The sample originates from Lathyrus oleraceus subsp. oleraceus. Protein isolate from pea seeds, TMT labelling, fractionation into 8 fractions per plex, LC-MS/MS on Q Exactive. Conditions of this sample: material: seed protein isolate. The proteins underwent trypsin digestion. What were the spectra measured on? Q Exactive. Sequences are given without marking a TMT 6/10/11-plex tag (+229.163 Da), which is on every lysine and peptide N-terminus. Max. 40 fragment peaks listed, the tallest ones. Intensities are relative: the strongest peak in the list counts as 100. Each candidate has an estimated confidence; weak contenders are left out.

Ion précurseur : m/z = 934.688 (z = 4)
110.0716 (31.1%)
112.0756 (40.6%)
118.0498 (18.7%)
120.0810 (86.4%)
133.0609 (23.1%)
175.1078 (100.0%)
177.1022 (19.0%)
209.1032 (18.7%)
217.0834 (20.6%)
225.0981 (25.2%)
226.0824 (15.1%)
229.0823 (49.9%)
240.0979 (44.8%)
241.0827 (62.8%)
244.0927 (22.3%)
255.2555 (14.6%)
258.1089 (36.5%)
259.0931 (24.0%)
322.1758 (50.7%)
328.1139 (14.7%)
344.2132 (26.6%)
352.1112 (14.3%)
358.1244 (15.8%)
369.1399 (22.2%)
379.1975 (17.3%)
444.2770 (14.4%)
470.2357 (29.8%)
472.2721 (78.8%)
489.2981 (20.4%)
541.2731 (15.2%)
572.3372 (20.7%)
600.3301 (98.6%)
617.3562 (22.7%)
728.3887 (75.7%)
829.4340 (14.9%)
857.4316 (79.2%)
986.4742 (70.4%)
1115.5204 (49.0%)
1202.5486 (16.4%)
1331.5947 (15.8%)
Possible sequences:
1. GGQQQEEESEEQNEGNSVLSGFNVEFLAHSLN, probable
Elemental formula: C154[13C]4H240N43[15N]O61
Theoretical neutral mass: 3734.7135 Da
Explained intensity: 71%
Cleavages seen: 12 of 31
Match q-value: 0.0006
Measured neutral mass: 3734.723 Da
Annotated peaks: imm. H = 110.0716 | imm. F = 120.0810 | y1 = 133.0609 | internal AH = 209.1032 | internal ES = 217.0834 | internal HS = 225.0981 | internal NE-18 = 226.0824 | internal QE-18 = 240.0979 | internal EE-18 = 241.0827 | internal NE = 244.0927 | internal QE = 258.1089 | internal EE = 259.0931 | b2 = 344.2132 | a3 = 444.2770 | y4 = 470.2357 | b3 = 472.2721 | y5 = 541.2731 | a4 = 572.3372 | b4 = 600.3301 | b5 = 728.3887 | a6 = 829.4340 | b6 = 857.4316 | b7 = 986.4742 | b8 = 1115.5204 | b9 = 1202.5486 | b10 = 1331.5947